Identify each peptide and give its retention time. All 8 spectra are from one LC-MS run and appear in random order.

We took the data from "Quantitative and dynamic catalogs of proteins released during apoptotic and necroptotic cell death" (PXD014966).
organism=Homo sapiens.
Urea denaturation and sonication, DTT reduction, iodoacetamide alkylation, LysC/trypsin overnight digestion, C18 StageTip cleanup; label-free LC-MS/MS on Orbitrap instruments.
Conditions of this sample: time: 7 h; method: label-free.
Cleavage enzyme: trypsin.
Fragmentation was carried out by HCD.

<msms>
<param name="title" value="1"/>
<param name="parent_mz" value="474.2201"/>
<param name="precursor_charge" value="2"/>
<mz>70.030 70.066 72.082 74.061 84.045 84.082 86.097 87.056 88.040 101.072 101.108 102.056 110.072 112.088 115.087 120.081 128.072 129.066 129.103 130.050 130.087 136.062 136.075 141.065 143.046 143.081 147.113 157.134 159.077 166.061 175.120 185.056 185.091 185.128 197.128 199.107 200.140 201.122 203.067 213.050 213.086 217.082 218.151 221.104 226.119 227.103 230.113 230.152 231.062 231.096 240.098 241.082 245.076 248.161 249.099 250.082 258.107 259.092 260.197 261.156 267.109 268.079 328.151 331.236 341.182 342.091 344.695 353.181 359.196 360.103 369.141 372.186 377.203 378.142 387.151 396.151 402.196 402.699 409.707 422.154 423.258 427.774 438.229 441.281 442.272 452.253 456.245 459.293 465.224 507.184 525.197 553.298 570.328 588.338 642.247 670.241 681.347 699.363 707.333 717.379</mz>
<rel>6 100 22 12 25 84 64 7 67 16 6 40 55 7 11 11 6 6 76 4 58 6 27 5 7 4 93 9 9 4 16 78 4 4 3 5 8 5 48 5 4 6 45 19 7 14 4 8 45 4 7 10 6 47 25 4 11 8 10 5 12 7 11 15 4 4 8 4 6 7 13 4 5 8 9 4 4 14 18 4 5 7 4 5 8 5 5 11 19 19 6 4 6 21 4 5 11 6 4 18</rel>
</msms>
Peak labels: {"84.045": "immonium E-18", "84.082": "immonium K-17", "86.097": "immonium L/I", "88.040": "a1", "101.072": "immonium Q", "101.108": "immonium K", "102.056": "immonium E", "129.103": "y1-18", "130.087": "y1-17", "147.113": "y1", "200.140": "y2-18", "201.122": "y2-17", "203.067": "a2", "213.050": "b2-18", "218.151": "y2", "230.152": "y4^2+", "231.062": "b2", "331.236": "y3", "342.091": "b3-18", "359.196": "y6^2+", "360.103": "b3", "369.141": "internal EEQ-18", "387.151": "internal EEQ", "441.281": "y4-18", "442.272": "y4-17", "459.293": "y4", "570.328": "y5-18", "588.338": "y5", "699.363": "y6-18", "717.379": "y6"}
Candidate: DDEEQIAK (almost certain)
RT (min): 17.3

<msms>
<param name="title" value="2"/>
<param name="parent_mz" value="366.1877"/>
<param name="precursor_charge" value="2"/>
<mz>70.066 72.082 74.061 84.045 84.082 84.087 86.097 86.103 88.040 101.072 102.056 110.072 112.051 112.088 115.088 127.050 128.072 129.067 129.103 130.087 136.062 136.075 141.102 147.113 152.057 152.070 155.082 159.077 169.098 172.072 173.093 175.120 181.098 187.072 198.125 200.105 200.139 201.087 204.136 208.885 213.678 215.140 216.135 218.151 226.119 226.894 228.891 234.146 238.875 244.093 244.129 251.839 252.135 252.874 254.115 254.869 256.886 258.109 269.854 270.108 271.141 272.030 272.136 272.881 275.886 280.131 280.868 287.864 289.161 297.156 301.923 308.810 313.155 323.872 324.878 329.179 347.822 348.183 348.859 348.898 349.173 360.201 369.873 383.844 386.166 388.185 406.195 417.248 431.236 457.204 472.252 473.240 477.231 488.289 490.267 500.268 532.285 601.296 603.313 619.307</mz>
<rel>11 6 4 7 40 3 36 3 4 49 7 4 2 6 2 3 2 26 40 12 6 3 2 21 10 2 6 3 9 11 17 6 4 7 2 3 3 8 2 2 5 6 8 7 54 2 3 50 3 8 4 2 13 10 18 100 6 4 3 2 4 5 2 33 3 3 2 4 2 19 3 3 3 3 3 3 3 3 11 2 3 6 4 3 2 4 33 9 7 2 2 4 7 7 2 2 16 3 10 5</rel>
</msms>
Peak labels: {"84.045": "immonium Q-17", "84.082": "immonium K-17", "88.040": "immonium D", "101.072": "a2", "129.067": "b2", "129.103": "y1-18", "130.087": "y1-17", "147.113": "y1", "200.139": "y2-18", "218.151": "y2", "244.093": "b3", "386.166": "b5", "417.248": "y4", "488.289": "y5", "603.313": "y6"}
Candidate: GADAAQAK (almost certain)
RT (min): 6.5

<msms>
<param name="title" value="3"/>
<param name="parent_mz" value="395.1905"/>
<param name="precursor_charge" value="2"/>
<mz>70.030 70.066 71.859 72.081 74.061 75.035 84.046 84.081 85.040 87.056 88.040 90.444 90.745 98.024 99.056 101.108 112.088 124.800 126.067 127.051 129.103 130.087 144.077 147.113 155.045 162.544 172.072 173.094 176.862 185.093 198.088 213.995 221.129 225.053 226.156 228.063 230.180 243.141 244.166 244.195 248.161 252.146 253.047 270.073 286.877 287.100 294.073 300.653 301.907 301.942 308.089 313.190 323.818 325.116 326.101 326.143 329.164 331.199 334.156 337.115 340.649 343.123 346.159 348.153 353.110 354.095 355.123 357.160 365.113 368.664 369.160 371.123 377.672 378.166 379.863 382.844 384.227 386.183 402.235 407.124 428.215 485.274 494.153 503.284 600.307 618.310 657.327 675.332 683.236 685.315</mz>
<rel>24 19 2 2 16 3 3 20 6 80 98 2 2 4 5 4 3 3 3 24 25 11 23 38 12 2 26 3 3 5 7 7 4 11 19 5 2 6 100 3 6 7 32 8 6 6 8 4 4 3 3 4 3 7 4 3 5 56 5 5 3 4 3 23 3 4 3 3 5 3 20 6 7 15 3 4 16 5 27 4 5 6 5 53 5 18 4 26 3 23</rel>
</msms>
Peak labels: {"70.066": "immonium P", "74.061": "immonium T", "84.081": "immonium K-17", "87.056": "a1", "88.040": "immonium D", "101.108": "immonium K", "129.103": "y1-18", "130.087": "y1-17", "144.077": "a2", "147.113": "y1", "155.045": "b2-17", "172.072": "b2", "173.094": "internal TA", "185.093": "internal SP", "226.156": "y2-18", "243.141": "y5-18^2+", "244.166": "y2", "252.146": "y5^2+", "270.073": "b3-17", "287.100": "b3", "300.653": "y6-18^2+", "313.190": "y3-18", "329.164": "y7-18^2+", "331.199": "y3", "371.123": "b4-17", "384.227": "y4-18", "386.183": "p-18^2+", "402.235": "y4", "485.274": "y5-18", "503.284": "y5", "618.310": "y6", "657.327": "y7-18", "675.332": "y7"}
Candidate: NGDTASPK (almost certain)
RT (min): 8.7

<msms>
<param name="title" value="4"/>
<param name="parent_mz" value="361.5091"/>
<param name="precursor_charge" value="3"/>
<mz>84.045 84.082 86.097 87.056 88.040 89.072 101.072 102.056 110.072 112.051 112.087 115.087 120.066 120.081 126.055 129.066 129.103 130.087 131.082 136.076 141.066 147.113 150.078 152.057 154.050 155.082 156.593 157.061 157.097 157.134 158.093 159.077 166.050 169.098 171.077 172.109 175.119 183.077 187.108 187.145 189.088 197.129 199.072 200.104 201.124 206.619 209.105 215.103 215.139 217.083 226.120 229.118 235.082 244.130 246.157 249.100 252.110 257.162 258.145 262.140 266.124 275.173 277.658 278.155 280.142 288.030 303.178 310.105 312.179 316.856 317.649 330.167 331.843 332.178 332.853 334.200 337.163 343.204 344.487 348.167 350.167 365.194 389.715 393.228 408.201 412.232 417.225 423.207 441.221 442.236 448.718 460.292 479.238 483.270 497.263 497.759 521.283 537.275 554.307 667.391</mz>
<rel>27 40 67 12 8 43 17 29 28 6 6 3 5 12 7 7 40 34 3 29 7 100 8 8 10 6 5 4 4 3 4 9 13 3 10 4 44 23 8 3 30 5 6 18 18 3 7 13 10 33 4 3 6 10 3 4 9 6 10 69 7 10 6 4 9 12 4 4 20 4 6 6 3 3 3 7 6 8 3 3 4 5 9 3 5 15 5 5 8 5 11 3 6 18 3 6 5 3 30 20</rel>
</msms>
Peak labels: {"84.045": "immonium E-18", "86.097": "immonium L/I", "87.056": "a1", "102.056": "immonium E", "110.072": "immonium H", "112.087": "immonium R-17", "136.076": "immonium Y", "156.593": "y2^2+", "158.093": "y1-17", "175.119": "y1", "235.082": "b2-17", "252.110": "b2", "312.179": "y2", "348.167": "b3-17", "365.194": "b3", "423.207": "y3-18", "441.221": "y3", "479.238": "b4"}
Candidate: NHLNYEHR (highly likely)
Probably mixed in: AQSELAAHQK (3+), giving y1 147.113, b2 200.104, y2 275.173, y3 412.232, y4 483.270, y5 554.307, y6 667.391
RT (min): 11.1

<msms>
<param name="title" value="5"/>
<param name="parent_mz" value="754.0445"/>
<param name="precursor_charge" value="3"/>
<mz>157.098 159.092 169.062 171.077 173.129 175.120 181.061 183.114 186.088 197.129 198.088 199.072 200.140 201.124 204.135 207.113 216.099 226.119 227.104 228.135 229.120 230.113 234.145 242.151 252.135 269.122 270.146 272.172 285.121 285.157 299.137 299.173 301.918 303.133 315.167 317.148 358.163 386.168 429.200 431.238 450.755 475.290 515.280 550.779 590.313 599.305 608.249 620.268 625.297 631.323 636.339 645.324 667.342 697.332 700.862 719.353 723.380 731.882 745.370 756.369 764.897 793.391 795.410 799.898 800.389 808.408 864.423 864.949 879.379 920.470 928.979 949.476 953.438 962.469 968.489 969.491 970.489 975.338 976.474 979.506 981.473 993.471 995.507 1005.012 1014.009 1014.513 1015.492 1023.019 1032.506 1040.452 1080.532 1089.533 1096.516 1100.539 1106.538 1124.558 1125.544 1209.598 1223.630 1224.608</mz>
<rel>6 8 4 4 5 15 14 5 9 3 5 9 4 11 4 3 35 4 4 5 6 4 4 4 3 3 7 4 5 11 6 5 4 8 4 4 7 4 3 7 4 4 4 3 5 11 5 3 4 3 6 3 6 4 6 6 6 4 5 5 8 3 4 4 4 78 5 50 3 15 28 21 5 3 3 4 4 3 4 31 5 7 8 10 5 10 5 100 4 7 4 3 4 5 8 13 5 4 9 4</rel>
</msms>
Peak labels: {"173.129": "internal IS-28", "175.120": "y1", "183.114": "internal IS-18", "198.088": "b2-18", "199.072": "b2-17", "201.124": "internal IS", "216.099": "b2", "230.113": "internal TQ", "242.151": "internal QI", "285.121": "b3-18", "299.137": "internal QST-18", "303.133": "b3", "317.148": "internal QST", "386.168": "b4-18", "431.238": "y3", "450.755": "y7^2+", "515.280": "y8^2+", "631.323": "y5", "636.339": "y10^2+", "645.324": "b6", "700.862": "y11^2+", "764.897": "y12^2+", "799.898": "y13-17^2+", "808.408": "y13^2+", "864.949": "y14^2+", "920.470": "y15-17^2+", "928.979": "y15^2+", "979.506": "y16^2+", "1014.009": "y17-18^2+", "1014.513": "y17-17^2+", "1023.019": "y17^2+"}
Candidate: SQSTQISQELEELRAEQQR (almost certain)
RT (min): 67.2

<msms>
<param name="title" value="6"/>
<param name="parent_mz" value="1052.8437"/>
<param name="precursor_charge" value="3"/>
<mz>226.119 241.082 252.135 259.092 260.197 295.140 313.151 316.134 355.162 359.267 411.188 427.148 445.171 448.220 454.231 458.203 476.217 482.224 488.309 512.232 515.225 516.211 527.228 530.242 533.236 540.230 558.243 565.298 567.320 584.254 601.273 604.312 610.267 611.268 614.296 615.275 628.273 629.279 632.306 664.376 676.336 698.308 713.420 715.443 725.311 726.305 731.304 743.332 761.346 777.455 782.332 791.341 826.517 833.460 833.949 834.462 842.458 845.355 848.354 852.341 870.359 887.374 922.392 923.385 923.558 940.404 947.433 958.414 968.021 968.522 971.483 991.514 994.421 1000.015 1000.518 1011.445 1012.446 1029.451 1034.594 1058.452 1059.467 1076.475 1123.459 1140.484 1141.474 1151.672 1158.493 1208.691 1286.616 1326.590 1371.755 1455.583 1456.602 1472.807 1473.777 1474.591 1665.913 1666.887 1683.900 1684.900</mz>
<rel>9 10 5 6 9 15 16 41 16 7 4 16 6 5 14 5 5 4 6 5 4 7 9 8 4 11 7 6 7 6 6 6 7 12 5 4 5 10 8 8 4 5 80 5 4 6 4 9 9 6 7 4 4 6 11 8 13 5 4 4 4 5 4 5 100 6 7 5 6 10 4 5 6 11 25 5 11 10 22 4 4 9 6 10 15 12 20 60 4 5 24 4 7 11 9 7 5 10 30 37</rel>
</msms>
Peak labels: {"226.119": "internal PQ", "241.082": "b2-18", "259.092": "b2", "260.197": "y2", "295.140": "internal PNT-18", "313.151": "internal PNT", "316.134": "internal PAM[Oxidation]", "355.162": "internal PQE", "359.267": "y3", "427.148": "b4-18", "454.231": "internal PQEV", "476.217": "internal PNTY", "488.309": "y4", "527.228": "internal PAM[Oxidation]PN", "533.236": "internal PNTYG", "540.230": "b5-18", "558.243": "b5", "565.298": "internal PLPQE", "567.320": "internal PQEVL", "611.268": "b6-18", "629.279": "b6", "632.306": "internal PNTYGV", "713.420": "y6", "725.311": "b7-18", "782.332": "b8-18", "842.458": "y15^2+", "887.374": "b9", "923.558": "y8", "940.404": "b10-18", "958.414": "b10", "968.021": "y18-64^2+", "968.522": "y18-64^2+ iso1", "1000.015": "y18^2+", "1011.445": "b11-18", "1029.451": "b11", "1034.594": "y9-18", "1140.484": "b12-18", "1141.474": "b12-17", "1151.672": "y10", "1158.493": "b12", "1208.691": "y11", "1326.590": "b14", "1371.755": "y12", "1456.602": "b15-17", "1472.807": "y13", "1666.887": "y15-17", "1683.900": "y15", "1684.900": "y15 iso1"}
Candidate: EEEGLANGSAAEPAM[Oxidation]PNTYGVEPLPQEVLK (almost certain)
RT (min): 84.7

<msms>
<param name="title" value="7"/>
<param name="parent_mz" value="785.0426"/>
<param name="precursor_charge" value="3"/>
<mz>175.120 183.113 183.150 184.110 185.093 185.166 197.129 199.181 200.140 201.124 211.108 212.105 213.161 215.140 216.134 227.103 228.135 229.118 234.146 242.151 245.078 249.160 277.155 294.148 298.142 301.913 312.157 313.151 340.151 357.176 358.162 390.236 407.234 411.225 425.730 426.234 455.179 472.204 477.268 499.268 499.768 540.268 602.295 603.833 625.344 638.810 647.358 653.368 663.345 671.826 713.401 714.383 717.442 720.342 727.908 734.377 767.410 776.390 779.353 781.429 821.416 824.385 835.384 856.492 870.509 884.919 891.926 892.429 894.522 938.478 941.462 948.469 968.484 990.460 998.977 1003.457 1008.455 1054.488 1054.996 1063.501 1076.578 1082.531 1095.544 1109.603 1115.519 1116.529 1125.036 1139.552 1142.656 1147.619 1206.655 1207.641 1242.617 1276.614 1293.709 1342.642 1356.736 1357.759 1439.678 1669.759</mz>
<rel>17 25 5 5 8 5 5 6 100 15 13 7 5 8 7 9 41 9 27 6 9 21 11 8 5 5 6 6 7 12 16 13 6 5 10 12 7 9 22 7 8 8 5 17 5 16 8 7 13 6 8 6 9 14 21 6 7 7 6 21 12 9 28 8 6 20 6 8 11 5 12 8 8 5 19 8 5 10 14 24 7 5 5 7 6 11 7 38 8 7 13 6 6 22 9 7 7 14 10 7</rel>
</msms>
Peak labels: {"183.113": "internal VT-18", "185.166": "internal LV-28", "200.140": "a2", "201.124": "internal VT", "211.108": "b2-17", "213.161": "internal LV", "216.134": "y2-18", "228.135": "b2", "229.118": "internal DL", "234.146": "y2", "245.078": "internal ED", "340.151": "b3-17", "357.176": "b3", "358.162": "internal LED", "390.236": "y4", "455.179": "b4-17", "472.204": "b4", "477.268": "y5", "638.810": "y12^2+", "663.345": "y6", "720.342": "y13^2+", "734.377": "y7", "821.416": "y8", "835.384": "y15^2+", "884.919": "y16^2+", "941.462": "y17^2+", "968.484": "y9", "990.460": "y18-17^2+", "998.977": "y18^2+", "1054.488": "y19-18^2+", "1054.996": "y19-17^2+", "1063.501": "y19^2+", "1082.531": "y10", "1139.552": "y11", "1276.614": "y12", "1439.678": "y13", "1669.759": "y15"}
Candidate: NLEDLVTEYHGNFSAWSGVSK (almost certain)
Probably mixed in: LYSPSQIGAFVLM[Oxidation]K (2+), giving b2 277.155, y2 294.148, y3 407.234, y5 653.368, y7 781.429, y10 1109.603, y11 1206.655
RT (min): 92.5

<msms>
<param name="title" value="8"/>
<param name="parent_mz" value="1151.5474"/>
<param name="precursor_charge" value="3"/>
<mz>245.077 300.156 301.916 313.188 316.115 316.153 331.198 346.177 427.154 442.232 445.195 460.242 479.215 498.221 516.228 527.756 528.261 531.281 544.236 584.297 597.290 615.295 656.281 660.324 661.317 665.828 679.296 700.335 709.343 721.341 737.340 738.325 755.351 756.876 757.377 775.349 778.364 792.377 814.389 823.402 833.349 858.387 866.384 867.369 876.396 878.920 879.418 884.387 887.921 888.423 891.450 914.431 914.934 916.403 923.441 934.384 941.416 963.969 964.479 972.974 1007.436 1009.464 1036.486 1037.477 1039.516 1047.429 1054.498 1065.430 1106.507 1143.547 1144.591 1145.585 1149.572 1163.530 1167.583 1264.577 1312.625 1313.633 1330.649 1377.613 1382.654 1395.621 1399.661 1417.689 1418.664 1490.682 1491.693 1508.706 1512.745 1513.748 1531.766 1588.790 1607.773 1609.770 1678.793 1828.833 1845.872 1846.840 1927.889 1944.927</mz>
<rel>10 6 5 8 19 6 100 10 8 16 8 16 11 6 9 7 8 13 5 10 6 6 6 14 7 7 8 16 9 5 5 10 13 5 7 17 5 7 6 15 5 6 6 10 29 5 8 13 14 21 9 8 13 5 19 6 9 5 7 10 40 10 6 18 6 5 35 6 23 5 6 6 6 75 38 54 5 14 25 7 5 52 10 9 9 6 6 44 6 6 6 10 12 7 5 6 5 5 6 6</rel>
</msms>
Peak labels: {"245.077": "internal DE", "300.156": "internal EGL", "313.188": "y3-18", "316.115": "internal DEA", "316.153": "internal SLD", "331.198": "y3", "442.232": "y4-18", "445.195": "internal SLDE", "460.242": "y4", "479.215": "internal YSLD", "527.756": "b9^2+", "528.261": "b9^2+ iso1", "531.281": "y5", "584.297": "b10^2+", "656.281": "b5", "660.324": "y6", "665.828": "b11^2+", "700.335": "b12-18^2+", "709.343": "b12^2+", "737.340": "b6-18", "738.325": "b6-17", "755.351": "b6", "756.876": "b13-18^2+", "757.377": "b13-17^2+", "775.349": "y7", "814.389": "b14-18^2+", "823.402": "b14^2+", "858.387": "y8-18", "866.384": "b7-18", "867.369": "b7-17", "876.396": "y8", "878.920": "b15-18^2+", "879.418": "b15-18^2+ iso1", "884.387": "b7", "887.921": "b15^2+", "888.423": "b15^2+ iso1", "914.431": "b16-18^2+", "914.934": "b16-17^2+", "923.441": "b16^2+", "941.416": "b8", "963.969": "b17-18^2+", "964.479": "b17-18^2+ iso1", "972.974": "b17^2+", "1007.436": "y9", "1036.486": "b9-18", "1037.477": "b9-17", "1054.498": "b9", "1106.507": "y10", "1149.572": "b10-18", "1163.530": "y11", "1167.583": "b10", "1264.577": "y12", "1313.633": "b11-17", "1330.649": "b11", "1377.613": "y13-18", "1395.621": "y13", "1399.661": "b12-18", "1417.689": "b12", "1490.682": "y14-18", "1491.693": "y14-18 iso1", "1508.706": "y14", "1512.745": "b13-18", "1513.748": "b13-17", "1607.773": "y15", "1828.833": "b16-17", "1845.872": "b16", "1944.927": "b17"}
Candidate: QENHFVEGLLYSLDEAVIMTGVMTDEAEPSK (almost certain)
RT (min): 98.7